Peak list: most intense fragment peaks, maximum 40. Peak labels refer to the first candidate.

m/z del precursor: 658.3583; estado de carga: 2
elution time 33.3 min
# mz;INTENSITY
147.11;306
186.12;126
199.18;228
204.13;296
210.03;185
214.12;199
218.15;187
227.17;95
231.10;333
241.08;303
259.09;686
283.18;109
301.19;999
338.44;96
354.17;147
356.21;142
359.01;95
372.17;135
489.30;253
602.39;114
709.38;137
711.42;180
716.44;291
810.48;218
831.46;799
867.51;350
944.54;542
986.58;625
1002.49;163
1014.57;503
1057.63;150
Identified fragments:
y1+ 147.11
y2+ 218.15
y5+ 489.30
y6+ 602.39
y7+ 716.44
y8+ 831.46
y9+ 944.54
y10+ 1057.63
b2+ 259.09
b3+ 372.17
b2-H2O+ 241.08
b3-H2O+ 354.17
a2+ 231.10
int. II-CO 199.18
int. II 227.17
First choice: EEIIDNLGTIAK
Probability correct: 99%
Modified residues: none
Chemical formula: C57H98N14O21
Precursor mass error: -0.8 ppm
Cleavages seen: 8 of 11
Precursor neutral mass: 1314.702 Da
Order not fixed by the main ion series: G8-I10

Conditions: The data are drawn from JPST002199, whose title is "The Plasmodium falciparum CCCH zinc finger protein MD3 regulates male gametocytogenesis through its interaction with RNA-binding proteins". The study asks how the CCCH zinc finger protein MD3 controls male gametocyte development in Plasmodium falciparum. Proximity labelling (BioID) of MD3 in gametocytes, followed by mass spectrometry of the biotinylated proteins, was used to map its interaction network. Sample details: organism: Plasmodium falciparum. Proteins were digested with trypsin. For these spectra the fragmentation method was HCD.